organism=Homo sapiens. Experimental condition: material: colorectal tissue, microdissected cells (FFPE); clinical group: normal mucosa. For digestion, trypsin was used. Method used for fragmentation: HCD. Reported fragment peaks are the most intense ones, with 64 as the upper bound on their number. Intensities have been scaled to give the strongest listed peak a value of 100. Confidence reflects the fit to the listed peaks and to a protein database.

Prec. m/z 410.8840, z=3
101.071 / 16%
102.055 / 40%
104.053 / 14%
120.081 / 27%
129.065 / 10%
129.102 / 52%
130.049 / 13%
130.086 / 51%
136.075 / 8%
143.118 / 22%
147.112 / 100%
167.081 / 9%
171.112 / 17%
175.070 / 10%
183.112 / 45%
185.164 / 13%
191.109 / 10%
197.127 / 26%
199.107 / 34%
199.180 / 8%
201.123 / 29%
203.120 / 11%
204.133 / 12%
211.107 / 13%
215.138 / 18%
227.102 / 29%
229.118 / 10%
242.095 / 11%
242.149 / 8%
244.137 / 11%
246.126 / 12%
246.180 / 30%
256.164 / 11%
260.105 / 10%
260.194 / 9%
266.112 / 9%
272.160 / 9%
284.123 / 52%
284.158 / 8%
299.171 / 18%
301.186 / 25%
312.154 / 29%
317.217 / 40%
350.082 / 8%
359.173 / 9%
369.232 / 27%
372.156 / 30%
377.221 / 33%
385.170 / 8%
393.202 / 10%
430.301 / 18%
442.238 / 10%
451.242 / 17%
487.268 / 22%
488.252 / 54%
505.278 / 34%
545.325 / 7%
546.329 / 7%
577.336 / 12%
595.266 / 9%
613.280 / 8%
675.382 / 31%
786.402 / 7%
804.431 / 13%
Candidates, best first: {"EVTPEGLQMVK": 0.99}
Elemental formula: C53H91N13O18S
Mass error: -1.9 ppm
Bonds covered: 9 of 10
From protein: Bifunctional phosphoribosylaminoimidazole carboxylase/phosphoribosylaminoimidazole succinocarboxamide synthetase (PAICS, P22234)
Order taken from the database: E1-V2
Fragment ions: [(147.112, "y1"), (488.252, "y4-NH3"), (129.102, "y1-H2O"), (284.123, "internal-PEG"), (130.086, "y1-NH3"), (102.055, "a1"), (199.107, "internal-TP"), (505.278, "y4"), (377.221, "y3"), (675.382, "y6"), (246.180, "y2"), (227.102, "internal-PE"), (312.154, "b3-H2O"), (201.123, "a2"), (143.118, "internal-GL-CO"), (487.268, "y4-H2O"), (299.171, "internal-GLQ"), (451.242, "y8++"), (171.112, "internal-GL"), (101.071, "imm(Q)"), (104.053, "imm(M)"), (211.107, "b2-H2O"), (804.431, "y7"), (229.118, "b2"), (442.238, "y8-H2O++"), (260.105, "internal-QM"), (266.112, "internal-PEG-H2O"), (359.173, "internal-QMV"), (595.266, "b6-H2O"), (385.170, "internal-TPEG"), (242.149, "internal-LQ"), (613.280, "b6")]